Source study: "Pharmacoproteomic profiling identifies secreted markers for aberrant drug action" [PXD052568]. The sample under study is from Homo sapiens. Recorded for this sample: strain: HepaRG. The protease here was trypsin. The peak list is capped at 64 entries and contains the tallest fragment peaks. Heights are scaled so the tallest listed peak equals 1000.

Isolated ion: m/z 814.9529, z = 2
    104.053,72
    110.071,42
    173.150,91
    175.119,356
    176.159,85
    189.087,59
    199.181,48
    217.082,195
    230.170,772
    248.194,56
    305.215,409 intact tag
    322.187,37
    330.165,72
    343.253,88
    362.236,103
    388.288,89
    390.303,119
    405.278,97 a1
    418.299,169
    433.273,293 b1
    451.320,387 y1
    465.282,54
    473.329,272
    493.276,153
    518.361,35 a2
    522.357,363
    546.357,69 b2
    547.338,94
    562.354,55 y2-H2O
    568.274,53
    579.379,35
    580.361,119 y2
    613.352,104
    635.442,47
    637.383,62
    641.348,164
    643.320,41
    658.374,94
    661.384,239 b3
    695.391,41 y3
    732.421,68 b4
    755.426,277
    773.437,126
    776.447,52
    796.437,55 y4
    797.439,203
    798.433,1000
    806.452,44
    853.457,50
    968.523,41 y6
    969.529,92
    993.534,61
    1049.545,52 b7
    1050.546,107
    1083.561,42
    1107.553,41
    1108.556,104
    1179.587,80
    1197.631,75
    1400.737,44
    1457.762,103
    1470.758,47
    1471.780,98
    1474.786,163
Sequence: (tmtpro)-QLDATTDEK(tmtpro)
Estimated probability: 99%
Other candidates: none in contention
Mods: a TMTpro tag on the N-terminus and a TMTpro tag on K9
Chemical formula: C57[13C]14H119N13[15N]4O25
Intensity explained: 22%
Bond coverage: 8 of 8
Protein: GRIP and coiled-coil domain-containing protein 2 (GCC2, Q8IWJ2)
Protein positions: 204-212
Organism: Homo sapiens
Neutral mass: 1627.891 Da